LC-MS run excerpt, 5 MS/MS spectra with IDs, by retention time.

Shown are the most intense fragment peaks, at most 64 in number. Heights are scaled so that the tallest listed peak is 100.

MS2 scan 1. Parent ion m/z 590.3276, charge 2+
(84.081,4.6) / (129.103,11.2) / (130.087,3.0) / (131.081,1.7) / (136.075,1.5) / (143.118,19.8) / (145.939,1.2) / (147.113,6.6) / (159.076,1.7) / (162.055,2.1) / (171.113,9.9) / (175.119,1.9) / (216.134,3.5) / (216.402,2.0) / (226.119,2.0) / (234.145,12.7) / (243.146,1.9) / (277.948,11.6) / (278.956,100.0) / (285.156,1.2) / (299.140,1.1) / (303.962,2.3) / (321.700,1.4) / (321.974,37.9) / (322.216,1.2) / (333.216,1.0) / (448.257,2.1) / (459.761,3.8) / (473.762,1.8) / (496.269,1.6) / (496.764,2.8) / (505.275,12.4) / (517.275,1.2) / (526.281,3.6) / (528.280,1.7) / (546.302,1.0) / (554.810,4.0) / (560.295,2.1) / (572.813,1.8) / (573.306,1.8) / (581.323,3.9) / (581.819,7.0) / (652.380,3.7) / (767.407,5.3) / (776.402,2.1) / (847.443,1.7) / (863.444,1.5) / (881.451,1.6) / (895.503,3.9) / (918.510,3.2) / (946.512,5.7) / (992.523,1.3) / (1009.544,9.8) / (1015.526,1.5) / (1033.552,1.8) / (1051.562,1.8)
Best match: AVNKDRYVSK, almost certain, 99%
Modifications: none
Calculated monoisotopic mass: 1178.6408 Da
Assigned peaks:
(84.081,4.6) imm K-NH3 / (129.103,11.2) y1-H2O / (130.087,3.0) y1-NH3 / (131.081,1.7) unassigned / (136.075,1.5) imm Y / (143.118,19.8) a2 / (145.939,1.2) unassigned / (147.113,6.6) y1 / (159.076,1.7) unassigned / (162.055,2.1) unassigned / (171.113,9.9) b2 / (175.119,1.9) unassigned / (216.134,3.5) y2-H2O / (216.402,2.0) unassigned / (226.119,2.0) unassigned / (234.145,12.7) y2 / (243.146,1.9) unassigned / (277.948,11.6) unassigned / (278.956,100.0) unassigned / (285.156,1.2) b3 / (299.140,1.1) unassigned / (303.962,2.3) unassigned / (321.700,1.4) unassigned / (321.974,37.9) unassigned / (322.216,1.2) unassigned / (333.216,1.0) y3 / (448.257,2.1) y7++ / (459.761,3.8) unassigned / (473.762,1.8) b8++ / (496.269,1.6) unassigned / (496.764,2.8) y8-NH3++ / (505.275,12.4) y8++ / (517.275,1.2) b9++ / (526.281,3.6) unassigned / (528.280,1.7) b5 / (546.302,1.0) y9-NH3++ / (554.810,4.0) y9++ / (560.295,2.1) unassigned / (572.813,1.8) unassigned / (573.306,1.8) unassigned / (581.323,3.9) precursor-H2O++ / (581.819,7.0) precursor-NH3++ / (652.380,3.7) y5 / (767.407,5.3) y6 / (776.402,2.1) unassigned / (847.443,1.7) b7 / (863.444,1.5) unassigned / (881.451,1.6) unassigned / (895.503,3.9) y7 / (918.510,3.2) unassigned / (946.512,5.7) b8 / (992.523,1.3) y8-NH3 / (1009.544,9.8) y8 / (1015.526,1.5) b9-H2O / (1033.552,1.8) b9 / (1051.562,1.8) unassigned

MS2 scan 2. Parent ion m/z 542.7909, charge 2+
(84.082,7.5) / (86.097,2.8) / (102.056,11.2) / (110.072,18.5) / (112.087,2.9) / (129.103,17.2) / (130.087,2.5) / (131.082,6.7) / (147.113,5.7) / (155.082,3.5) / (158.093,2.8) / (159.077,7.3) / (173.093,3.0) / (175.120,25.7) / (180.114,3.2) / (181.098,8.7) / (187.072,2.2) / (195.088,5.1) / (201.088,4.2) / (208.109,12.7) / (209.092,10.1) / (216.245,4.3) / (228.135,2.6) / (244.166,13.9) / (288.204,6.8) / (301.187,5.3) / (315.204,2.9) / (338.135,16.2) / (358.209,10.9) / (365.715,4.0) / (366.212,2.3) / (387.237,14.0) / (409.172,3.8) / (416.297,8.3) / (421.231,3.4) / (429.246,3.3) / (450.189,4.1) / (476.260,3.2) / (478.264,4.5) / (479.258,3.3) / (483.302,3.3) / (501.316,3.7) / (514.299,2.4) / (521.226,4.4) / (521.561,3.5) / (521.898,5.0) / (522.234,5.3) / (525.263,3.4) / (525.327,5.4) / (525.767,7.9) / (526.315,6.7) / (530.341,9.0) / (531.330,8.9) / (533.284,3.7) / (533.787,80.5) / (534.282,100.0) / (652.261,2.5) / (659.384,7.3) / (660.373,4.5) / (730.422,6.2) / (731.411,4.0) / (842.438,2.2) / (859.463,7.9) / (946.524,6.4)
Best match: QPEAENKIR, almost certain, 99%
Modifications: none
Calculated monoisotopic mass: 1083.5673 Da
Assigned peaks:
(84.082,7.5) imm K-NH3 / (86.097,2.8) imm L/I / (102.056,11.2) imm E / (110.072,18.5) unassigned / (112.087,2.9) imm R-NH3 / (129.103,17.2) unassigned / (130.087,2.5) unassigned / (131.082,6.7) unassigned / (147.113,5.7) unassigned / (155.082,3.5) unassigned / (158.093,2.8) y1-NH3 / (159.077,7.3) unassigned / (173.093,3.0) internal EA-CO / (175.120,25.7) y1 / (180.114,3.2) unassigned / (181.098,8.7) unassigned / (187.072,2.2) unassigned / (195.088,5.1) unassigned / (201.088,4.2) internal EA / (208.109,12.7) b2-H2O / (209.092,10.1) b2-NH3 / (216.245,4.3) unassigned / (228.135,2.6) unassigned / (244.166,13.9) unassigned / (288.204,6.8) y2 / (301.187,5.3) unassigned / (315.204,2.9) unassigned / (338.135,16.2) b3-NH3 / (358.209,10.9) unassigned / (365.715,4.0) y6++ / (366.212,2.3) unassigned / (387.237,14.0) unassigned / (409.172,3.8) b4-NH3 / (416.297,8.3) y3 / (421.231,3.4) y7-H2O++ / (429.246,3.3) unassigned / (450.189,4.1) unassigned / (476.260,3.2) unassigned / (478.264,4.5) unassigned / (479.258,3.3) unassigned / (483.302,3.3) unassigned / (501.316,3.7) unassigned / (514.299,2.4) unassigned / (521.226,4.4) unassigned / (521.561,3.5) unassigned / (521.898,5.0) unassigned / (522.234,5.3) unassigned / (525.263,3.4) unassigned / (525.327,5.4) unassigned / (525.767,7.9) unassigned / (526.315,6.7) unassigned / (530.341,9.0) y4 / (531.330,8.9) unassigned / (533.284,3.7) unassigned / (533.787,80.5) precursor-H2O++ / (534.282,100.0) precursor-NH3++ / (652.261,2.5) b6-NH3 / (659.384,7.3) y5 / (660.373,4.5) unassigned / (730.422,6.2) y6 / (731.411,4.0) unassigned / (842.438,2.2) y7-NH3 / (859.463,7.9) y7 / (946.524,6.4) unassigned

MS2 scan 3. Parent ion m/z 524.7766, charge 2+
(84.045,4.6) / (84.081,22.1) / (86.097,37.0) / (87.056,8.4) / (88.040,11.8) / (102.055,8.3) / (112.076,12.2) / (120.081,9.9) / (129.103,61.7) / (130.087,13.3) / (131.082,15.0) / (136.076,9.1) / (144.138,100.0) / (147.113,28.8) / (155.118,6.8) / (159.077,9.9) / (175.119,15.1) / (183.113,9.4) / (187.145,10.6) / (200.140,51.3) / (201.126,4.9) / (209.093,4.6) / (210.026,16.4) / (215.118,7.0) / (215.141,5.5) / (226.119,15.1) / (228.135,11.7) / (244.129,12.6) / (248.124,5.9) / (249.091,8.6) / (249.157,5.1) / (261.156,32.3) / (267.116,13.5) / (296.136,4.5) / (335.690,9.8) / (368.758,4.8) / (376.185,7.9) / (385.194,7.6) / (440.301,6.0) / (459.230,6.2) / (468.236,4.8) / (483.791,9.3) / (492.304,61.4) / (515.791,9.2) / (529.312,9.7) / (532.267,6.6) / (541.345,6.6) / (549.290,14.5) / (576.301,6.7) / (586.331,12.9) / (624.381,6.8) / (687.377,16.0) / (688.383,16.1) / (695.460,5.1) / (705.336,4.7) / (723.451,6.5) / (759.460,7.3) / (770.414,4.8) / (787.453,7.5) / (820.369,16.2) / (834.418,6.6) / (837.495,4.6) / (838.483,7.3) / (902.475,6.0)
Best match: ITM[+15.9949]TGPVASR, highly likely, 90%
Modifications: oxidation on M3
Calculated monoisotopic mass: 1047.5383 Da
Assigned peaks:
(84.045,4.6) unassigned / (84.081,22.1) unassigned / (86.097,37.0) imm L/I / (87.056,8.4) unassigned / (88.040,11.8) unassigned / (102.055,8.3) unassigned / (112.076,12.2) unassigned / (120.081,9.9) unassigned / (129.103,61.7) unassigned / (130.087,13.3) unassigned / (131.082,15.0) unassigned / (136.076,9.1) unassigned / (144.138,100.0) unassigned / (147.113,28.8) unassigned / (155.118,6.8) unassigned / (159.077,9.9) unassigned / (175.119,15.1) y1 / (183.113,9.4) unassigned / (187.145,10.6) a2 / (200.140,51.3) unassigned / (201.126,4.9) unassigned / (209.093,4.6) unassigned / (210.026,16.4) unassigned / (215.118,7.0) unassigned / (215.141,5.5) b2 / (226.119,15.1) unassigned / (228.135,11.7) unassigned / (244.129,12.6) unassigned / (248.124,5.9) unassigned / (249.091,8.6) unassigned / (249.157,5.1) unassigned / (261.156,32.3) unassigned / (267.116,13.5) unassigned / (296.136,4.5) unassigned / (335.690,9.8) unassigned / (368.758,4.8) unassigned / (376.185,7.9) unassigned / (385.194,7.6) unassigned / (440.301,6.0) unassigned / (459.230,6.2) y9-H2O++ / (468.236,4.8) y9++ / (483.791,9.3) unassigned / (492.304,61.4) unassigned / (515.791,9.2) unassigned / (529.312,9.7) y5 / (532.267,6.6) unassigned / (541.345,6.6) unassigned / (549.290,14.5) unassigned / (576.301,6.7) unassigned / (586.331,12.9) y6 / (624.381,6.8) unassigned / (687.377,16.0) y7 / (688.383,16.1) unassigned / (695.460,5.1) unassigned / (705.336,4.7) unassigned / (723.451,6.5) unassigned / (759.460,7.3) unassigned / (770.414,4.8) y8-CH4SO / (787.453,7.5) unassigned / (820.369,16.2) unassigned / (834.418,6.6) y8 / (837.495,4.6) unassigned / (838.483,7.3) unassigned / (902.475,6.0) unassigned

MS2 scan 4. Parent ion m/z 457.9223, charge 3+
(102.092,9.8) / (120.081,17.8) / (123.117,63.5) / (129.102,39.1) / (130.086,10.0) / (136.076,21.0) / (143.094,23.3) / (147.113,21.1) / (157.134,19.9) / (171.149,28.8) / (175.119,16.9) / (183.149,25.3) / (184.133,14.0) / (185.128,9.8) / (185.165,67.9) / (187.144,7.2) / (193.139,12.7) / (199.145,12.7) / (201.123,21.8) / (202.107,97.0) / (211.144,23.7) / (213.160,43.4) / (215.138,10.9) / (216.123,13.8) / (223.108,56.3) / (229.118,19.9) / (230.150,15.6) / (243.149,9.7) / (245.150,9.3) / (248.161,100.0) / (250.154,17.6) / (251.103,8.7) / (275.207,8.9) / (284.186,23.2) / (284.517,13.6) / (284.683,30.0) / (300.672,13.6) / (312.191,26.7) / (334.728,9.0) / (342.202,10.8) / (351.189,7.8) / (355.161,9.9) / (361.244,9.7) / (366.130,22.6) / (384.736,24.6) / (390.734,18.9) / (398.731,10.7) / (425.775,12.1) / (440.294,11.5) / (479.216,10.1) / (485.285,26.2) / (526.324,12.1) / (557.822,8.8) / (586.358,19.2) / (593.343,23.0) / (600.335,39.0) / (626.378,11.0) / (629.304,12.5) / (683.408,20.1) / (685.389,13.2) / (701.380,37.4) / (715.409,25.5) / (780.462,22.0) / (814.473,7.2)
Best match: SYDILPPPVDKK, almost certain, 99%
Modifications: none
Calculated monoisotopic mass: 1370.7446 Da
Assigned peaks:
(102.092,9.8) unassigned / (120.081,17.8) unassigned / (123.117,63.5) unassigned / (129.102,39.1) y1-H2O / (130.086,10.0) y1-NH3 / (136.076,21.0) imm Y / (143.094,23.3) unassigned / (147.113,21.1) y1 / (157.134,19.9) unassigned / (171.149,28.8) unassigned / (175.119,16.9) unassigned / (183.149,25.3) unassigned / (184.133,14.0) unassigned / (185.128,9.8) unassigned / (185.165,67.9) unassigned / (187.144,7.2) unassigned / (193.139,12.7) unassigned / (199.145,12.7) unassigned / (201.123,21.8) unassigned / (202.107,97.0) unassigned / (211.144,23.7) unassigned / (213.160,43.4) unassigned / (215.138,10.9) unassigned / (216.123,13.8) unassigned / (223.108,56.3) a2 / (229.118,19.9) unassigned / (230.150,15.6) unassigned / (243.149,9.7) unassigned / (245.150,9.3) unassigned / (248.161,100.0) unassigned / (250.154,17.6) unassigned / (251.103,8.7) b2 / (275.207,8.9) y2 / (284.186,23.2) unassigned / (284.517,13.6) unassigned / (284.683,30.0) unassigned / (300.672,13.6) unassigned / (312.191,26.7) unassigned / (334.728,9.0) unassigned / (342.202,10.8) unassigned / (351.189,7.8) unassigned / (355.161,9.9) unassigned / (361.244,9.7) unassigned / (366.130,22.6) b3 / (384.736,24.6) unassigned / (390.734,18.9) y7++ / (398.731,10.7) unassigned / (425.775,12.1) unassigned / (440.294,11.5) unassigned / (479.216,10.1) b4 / (485.285,26.2) unassigned / (526.324,12.1) unassigned / (557.822,8.8) unassigned / (586.358,19.2) y5 / (593.343,23.0) unassigned / (600.335,39.0) unassigned / (626.378,11.0) unassigned / (629.304,12.5) unassigned / (683.408,20.1) y6 / (685.389,13.2) unassigned / (701.380,37.4) unassigned / (715.409,25.5) unassigned / (780.462,22.0) y7 / (814.473,7.2) unassigned

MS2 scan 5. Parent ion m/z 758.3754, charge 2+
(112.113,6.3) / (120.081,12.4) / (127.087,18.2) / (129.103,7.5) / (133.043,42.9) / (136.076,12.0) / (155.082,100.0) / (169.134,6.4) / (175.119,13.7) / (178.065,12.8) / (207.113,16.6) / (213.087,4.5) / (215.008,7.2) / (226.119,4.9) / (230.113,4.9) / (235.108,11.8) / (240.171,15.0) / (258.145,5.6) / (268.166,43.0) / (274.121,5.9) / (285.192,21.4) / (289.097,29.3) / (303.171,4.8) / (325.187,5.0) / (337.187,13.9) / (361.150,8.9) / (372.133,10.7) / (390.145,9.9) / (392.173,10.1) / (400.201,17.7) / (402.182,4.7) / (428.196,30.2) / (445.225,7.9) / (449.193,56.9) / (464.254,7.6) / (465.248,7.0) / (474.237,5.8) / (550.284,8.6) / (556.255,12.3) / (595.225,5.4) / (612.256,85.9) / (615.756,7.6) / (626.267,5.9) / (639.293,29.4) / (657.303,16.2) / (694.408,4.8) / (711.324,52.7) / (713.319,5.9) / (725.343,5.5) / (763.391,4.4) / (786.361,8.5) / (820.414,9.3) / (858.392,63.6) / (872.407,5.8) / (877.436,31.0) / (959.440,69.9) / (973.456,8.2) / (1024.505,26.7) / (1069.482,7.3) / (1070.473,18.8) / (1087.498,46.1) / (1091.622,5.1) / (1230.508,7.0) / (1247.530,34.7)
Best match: SFSGLFGGGGVSGTSAK, highly likely, 90%
Modifications: none
Calculated monoisotopic mass: 1514.7365 Da
Assigned peaks:
(112.113,6.3) unassigned / (120.081,12.4) imm F / (127.087,18.2) unassigned / (129.103,7.5) y1-H2O / (133.043,42.9) unassigned / (136.076,12.0) unassigned / (155.082,100.0) unassigned / (169.134,6.4) unassigned / (175.119,13.7) unassigned / (178.065,12.8) unassigned / (207.113,16.6) a2 / (213.087,4.5) unassigned / (215.008,7.2) unassigned / (226.119,4.9) unassigned / (230.113,4.9) unassigned / (235.108,11.8) b2 / (240.171,15.0) unassigned / (258.145,5.6) unassigned / (268.166,43.0) unassigned / (274.121,5.9) unassigned / (285.192,21.4) unassigned / (289.097,29.3) unassigned / (303.171,4.8) unassigned / (325.187,5.0) unassigned / (337.187,13.9) unassigned / (361.150,8.9) b4-H2O / (372.133,10.7) unassigned / (390.145,9.9) unassigned / (392.173,10.1) unassigned / (400.201,17.7) unassigned / (402.182,4.7) unassigned / (428.196,30.2) unassigned / (445.225,7.9) unassigned / (449.193,56.9) unassigned / (464.254,7.6) unassigned / (465.248,7.0) unassigned / (474.237,5.8) b5-H2O / (550.284,8.6) y6 / (556.255,12.3) unassigned / (595.225,5.4) unassigned / (612.256,85.9) unassigned / (615.756,7.6) unassigned / (626.267,5.9) unassigned / (639.293,29.4) unassigned / (657.303,16.2) unassigned / (694.408,4.8) unassigned / (711.324,52.7) unassigned / (713.319,5.9) unassigned / (725.343,5.5) unassigned / (763.391,4.4) y9 / (786.361,8.5) unassigned / (820.414,9.3) y10 / (858.392,63.6) unassigned / (872.407,5.8) unassigned / (877.436,31.0) y11 / (959.440,69.9) unassigned / (973.456,8.2) unassigned / (1024.505,26.7) y12 / (1069.482,7.3) unassigned / (1070.473,18.8) unassigned / (1087.498,46.1) unassigned / (1091.622,5.1) unassigned / (1230.508,7.0) unassigned / (1247.530,34.7) unassigned

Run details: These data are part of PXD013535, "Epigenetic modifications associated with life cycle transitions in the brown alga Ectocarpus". Sample species: Ectocarpus siliculosus. Recorded for this sample: strain: Ec32; material: histones from isolated nuclei; extract: acid-extracted histones, SDS-PAGE gel band, protease digest. Digestion enzyme: trypsin. Instrument and fragmentation method: Q Exactive HF-X, HCD.